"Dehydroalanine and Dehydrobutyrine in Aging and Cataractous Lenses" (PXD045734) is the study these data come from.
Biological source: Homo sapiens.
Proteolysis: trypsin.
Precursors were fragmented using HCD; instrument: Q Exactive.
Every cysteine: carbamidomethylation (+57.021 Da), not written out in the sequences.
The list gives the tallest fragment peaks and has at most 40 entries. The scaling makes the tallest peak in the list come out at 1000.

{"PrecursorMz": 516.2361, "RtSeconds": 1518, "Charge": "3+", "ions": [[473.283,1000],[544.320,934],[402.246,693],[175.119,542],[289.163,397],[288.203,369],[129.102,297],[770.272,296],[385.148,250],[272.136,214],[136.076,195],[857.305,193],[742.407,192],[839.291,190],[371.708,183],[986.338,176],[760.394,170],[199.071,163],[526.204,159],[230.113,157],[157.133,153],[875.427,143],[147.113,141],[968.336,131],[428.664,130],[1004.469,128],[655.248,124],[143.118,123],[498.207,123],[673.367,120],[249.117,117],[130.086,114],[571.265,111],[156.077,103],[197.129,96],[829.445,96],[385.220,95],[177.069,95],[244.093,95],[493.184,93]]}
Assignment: QNYHQ(+0.98)DSEAAINR
Probability correct: 85%
Alternative assignments: QN(+0.98)YHQDSEAAINR (prob. 10%)
These differ only in where the modification sits.
Theoretical neutral mass: 1545.6808 Da
Explained intensity: 66%
Bonds covered: 10 of 12
Protein match: Ferritin heavy chain (FTH1, P02794)
Residues: 11-23
Fragment ions (first sequence): 473.283 y4 | 544.320 y5 | 402.246 y3 | 175.119 y1 | 289.163 y2 | 770.272 b6-NH3 | 385.148 b6-H2O++ | 272.136 y2-NH3 | 136.076 immonium Y | 857.305 b7-NH3 | 760.394 y7 | 526.204 b4-NH3 | 875.427 y8 | 428.664 b7-H2O++ | 1004.469 y9 | 655.248 b5-NH3 | 673.367 y6 | 571.265 y10++ | 385.220 y3-NH3 | 493.184 b8-H2O++